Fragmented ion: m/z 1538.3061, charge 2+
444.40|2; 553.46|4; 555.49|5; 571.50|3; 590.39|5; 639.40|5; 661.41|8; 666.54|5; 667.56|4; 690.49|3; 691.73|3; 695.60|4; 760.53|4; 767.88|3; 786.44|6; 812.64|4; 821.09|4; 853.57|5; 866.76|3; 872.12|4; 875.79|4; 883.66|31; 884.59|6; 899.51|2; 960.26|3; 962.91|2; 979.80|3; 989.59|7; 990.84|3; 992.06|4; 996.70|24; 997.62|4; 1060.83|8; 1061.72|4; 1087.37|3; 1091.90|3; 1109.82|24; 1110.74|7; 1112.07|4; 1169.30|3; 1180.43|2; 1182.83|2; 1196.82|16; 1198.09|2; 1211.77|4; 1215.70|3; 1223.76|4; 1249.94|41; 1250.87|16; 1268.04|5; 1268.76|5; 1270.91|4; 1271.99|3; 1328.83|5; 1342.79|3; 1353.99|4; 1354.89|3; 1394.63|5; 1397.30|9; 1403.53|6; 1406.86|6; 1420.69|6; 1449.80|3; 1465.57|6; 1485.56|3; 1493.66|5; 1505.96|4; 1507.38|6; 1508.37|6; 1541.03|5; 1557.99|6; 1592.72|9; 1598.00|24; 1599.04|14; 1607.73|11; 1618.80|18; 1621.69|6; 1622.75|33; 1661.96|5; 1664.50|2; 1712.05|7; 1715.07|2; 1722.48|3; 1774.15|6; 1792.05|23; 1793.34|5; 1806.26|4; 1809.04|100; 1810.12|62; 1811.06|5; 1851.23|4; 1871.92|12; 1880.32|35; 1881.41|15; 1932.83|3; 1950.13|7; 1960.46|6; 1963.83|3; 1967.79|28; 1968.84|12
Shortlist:
* [Carbamidomethyl]-TVLLSIQALLSAPNPDDPLANDVAEQWK (prob. 75%)
* other (prob. 25%)
Fragment assignments:
y3-17 444.40
b5-18 553.46
b5 571.50
y4 590.39
y5 661.41
b6-18 666.54
y6 760.53
b7 812.64
b8-17 866.76
b8 883.66
b8 M+1 884.59
b9-17 979.80
y8 989.59
b9 996.70
b9 M+1 997.62
y9 1060.83
y9 M+1 1061.72
b10-18 1091.90
b10 1109.82
b10 M+1 1110.74
b11 1196.82
b12-18 1249.94
b12 1268.04
y11 1270.91
y11 M+1 1271.99
b15-18 1557.99
y14 1598.00
y14 M+1 1599.04
y15 1712.05
y16-17 1792.05
b17 1806.26
y16 1809.04
y16 M+1 1810.12
y17 1880.32
y17 M+1 1881.41
y18-17 1950.13

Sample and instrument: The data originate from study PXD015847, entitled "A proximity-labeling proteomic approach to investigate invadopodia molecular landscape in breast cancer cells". Sample organism: Homo sapiens. The sample: strain: MDA-MB-231; material: cells; extract: avidin pulldown of biotinylated proteins. The digesting enzyme was trypsin. Note that the instrument was LTQ Orbitrap Velos. Expect fragment mass errors of up to 0.5 m/z.